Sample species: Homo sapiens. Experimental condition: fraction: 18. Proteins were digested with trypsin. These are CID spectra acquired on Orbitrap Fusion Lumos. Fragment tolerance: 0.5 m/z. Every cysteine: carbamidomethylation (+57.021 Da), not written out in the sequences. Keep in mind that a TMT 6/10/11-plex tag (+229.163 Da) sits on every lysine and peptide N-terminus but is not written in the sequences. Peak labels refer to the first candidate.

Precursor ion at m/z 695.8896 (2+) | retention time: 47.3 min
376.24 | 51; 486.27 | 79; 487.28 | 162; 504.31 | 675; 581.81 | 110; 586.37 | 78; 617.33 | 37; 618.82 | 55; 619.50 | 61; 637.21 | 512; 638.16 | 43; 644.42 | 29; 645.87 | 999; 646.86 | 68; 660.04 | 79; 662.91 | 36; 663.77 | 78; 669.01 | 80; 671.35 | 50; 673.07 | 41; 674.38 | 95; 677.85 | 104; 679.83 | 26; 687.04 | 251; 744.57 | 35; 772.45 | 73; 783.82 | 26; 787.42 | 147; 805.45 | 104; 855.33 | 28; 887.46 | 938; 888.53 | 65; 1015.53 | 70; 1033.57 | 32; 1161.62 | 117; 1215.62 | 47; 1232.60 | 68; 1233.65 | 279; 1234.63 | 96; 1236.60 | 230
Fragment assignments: 376.24 y1+, 487.28 y2-H2O+ or y6-H2O++, 586.37 b4+, 619.50 y3+, 687.04 precursor-H2O++, 772.45 b5+, 787.42 y4-H2O+, 805.45 y4+, 1015.53 b7+
First choice: AVEGWNEK
Match confidence: probable, 90%
Monoisotopic mass: 1389.7658 Da
Matched intensity: 16%
Bond coverage: 3 of 7
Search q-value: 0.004
Source protein: UV-stimulated scaffold protein A (UVSSA, Q2YD98)
Position in protein: 116-123
Residues whose order the peaks leave open: A1-G4, N6-E7